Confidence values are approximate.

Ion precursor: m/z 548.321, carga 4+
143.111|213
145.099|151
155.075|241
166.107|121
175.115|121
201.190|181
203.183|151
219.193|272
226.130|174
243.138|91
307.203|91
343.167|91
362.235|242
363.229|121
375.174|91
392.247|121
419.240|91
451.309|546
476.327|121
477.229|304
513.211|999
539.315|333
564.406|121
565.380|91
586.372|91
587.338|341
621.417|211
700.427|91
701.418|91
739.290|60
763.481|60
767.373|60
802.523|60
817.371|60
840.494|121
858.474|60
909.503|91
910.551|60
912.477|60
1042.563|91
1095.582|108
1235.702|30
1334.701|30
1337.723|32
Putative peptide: (+304.21)-GPQITGPSLEGDLGLK(+304.21) (high)
Elemental formula: C83[13C]14H164N24[15N]2O30
Calculated monoisotopic mass: 2189.2517 Da
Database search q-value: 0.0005
Source protein: Neuroblast differentiation-associated protein AHNAK (AHNAK, Q09666)
Species: Homo sapiens
Residues whose order the peaks leave open: P2-Q3, T5-G6, L9-L13
Assigned peaks:
m/z 362.235: b1
m/z 451.309: y1
m/z 564.406: y2
m/z 587.338: b3
m/z 621.417: y3
m/z 700.427: b4
m/z 840.494: b6-H2O
m/z 858.474: b6
m/z 1042.563: b8
m/z 1235.702: y9

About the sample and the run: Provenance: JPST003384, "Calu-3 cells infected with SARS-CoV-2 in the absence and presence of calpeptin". Organism of origin: Homo sapiens. Recorded for this sample: strain: Calu-3; material: cells. The digest was prepared with trypsin. The measurements were made on TripleTOF 5600.